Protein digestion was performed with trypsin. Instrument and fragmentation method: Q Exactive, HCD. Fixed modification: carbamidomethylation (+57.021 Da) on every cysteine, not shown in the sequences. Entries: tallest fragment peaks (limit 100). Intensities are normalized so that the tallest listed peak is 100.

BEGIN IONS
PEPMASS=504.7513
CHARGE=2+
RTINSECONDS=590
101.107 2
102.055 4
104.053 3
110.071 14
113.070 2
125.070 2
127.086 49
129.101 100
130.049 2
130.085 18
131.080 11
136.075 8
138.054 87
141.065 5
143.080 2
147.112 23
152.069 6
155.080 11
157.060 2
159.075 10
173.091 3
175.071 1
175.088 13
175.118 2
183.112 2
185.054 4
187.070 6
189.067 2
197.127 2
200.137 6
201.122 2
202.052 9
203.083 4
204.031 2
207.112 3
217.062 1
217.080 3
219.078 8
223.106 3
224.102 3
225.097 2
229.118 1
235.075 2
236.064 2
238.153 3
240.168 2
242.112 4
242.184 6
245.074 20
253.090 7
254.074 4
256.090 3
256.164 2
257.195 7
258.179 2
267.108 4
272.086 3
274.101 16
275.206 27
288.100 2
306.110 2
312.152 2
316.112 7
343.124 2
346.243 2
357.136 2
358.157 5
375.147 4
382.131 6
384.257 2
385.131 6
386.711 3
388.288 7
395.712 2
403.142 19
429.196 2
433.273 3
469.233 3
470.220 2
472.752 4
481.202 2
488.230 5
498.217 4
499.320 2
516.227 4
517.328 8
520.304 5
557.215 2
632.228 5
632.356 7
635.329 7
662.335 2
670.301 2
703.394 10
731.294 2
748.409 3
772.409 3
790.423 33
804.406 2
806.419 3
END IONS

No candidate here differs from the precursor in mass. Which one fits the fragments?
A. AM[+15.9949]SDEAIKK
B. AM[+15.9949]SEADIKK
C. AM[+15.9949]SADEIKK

It's C: AM[+15.9949]SADEIKK. How many b and y ions does each candidate match? 9 for A, 9 for B and 11 for C.

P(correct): 99%
Marked peaks: 101.107: imm K | 102.055: imm E | 104.053: imm M | 129.101: y1-H2O | 130.085: y1-NH3 | 147.112: y1 | 155.080: b2-CH4SO | 219.078: b2 | 242.112: b3-CH4SO | 256.090: internal SAD-H2O | 257.195: y2-H2O | 258.179: y2-NH3 | 274.101: internal SAD | 275.206: y2 | 288.100: b3-H2O | 306.110: b3 | 316.112: internal ADE | 358.157: internal DEI | 386.711: y7-H2O^2 | 388.288: y3 | 395.712: y7^2 | 403.142: internal SADE | 429.196: internal ADEI | 469.233: y8^2 | 472.752: prec-CH4SO^2 | 499.320: y4-H2O | 517.328: y4 | 557.215: b6-CH4SO | 632.356: y5 | 670.301: b7-CH4SO | 703.394: y6 | 772.409: y7-H2O | 790.423: y7